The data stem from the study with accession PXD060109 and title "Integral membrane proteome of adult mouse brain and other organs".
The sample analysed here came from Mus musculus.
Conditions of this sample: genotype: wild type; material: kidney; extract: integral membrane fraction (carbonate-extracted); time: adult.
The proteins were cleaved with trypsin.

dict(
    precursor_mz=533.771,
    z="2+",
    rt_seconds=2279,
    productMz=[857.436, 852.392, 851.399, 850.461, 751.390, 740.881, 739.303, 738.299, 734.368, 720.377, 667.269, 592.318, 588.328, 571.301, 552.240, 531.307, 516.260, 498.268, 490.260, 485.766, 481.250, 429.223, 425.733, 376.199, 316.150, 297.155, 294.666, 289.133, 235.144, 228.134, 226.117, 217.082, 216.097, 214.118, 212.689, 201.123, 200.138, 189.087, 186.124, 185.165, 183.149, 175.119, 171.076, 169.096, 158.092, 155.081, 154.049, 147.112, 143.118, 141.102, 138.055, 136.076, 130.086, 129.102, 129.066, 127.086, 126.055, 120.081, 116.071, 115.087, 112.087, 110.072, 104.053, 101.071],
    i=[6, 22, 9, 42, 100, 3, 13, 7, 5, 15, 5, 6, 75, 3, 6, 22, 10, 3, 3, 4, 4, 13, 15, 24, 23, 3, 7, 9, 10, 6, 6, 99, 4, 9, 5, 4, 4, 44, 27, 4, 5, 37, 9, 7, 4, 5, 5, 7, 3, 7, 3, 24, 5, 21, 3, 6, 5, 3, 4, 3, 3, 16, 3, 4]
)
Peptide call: SEVYGPMKR
Certainty: firm, 99%
Modifications: none
Elemental formula: C46H75N13O14S
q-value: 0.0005
Taxon: Mus musculus
Neutral mass: 1065.527 Da
Fragment ions: 104.053 Imm-M, 112.087 Imm-R-NH3, 127.086 int(GP-CO), 136.076 Imm-Y, 155.081 int(GP), 158.092 y1-NH3, 175.119 y1, 189.087 a2, 217.082 b2, 294.666 y5++, 316.150 b3, 376.199 y6++, 425.733 y7++, 481.250 y8-H2O++, 531.307 y4, 571.301 y5-NH3, 588.328 y5, 734.368 y6-NH3, 751.390 y6, 850.461 y7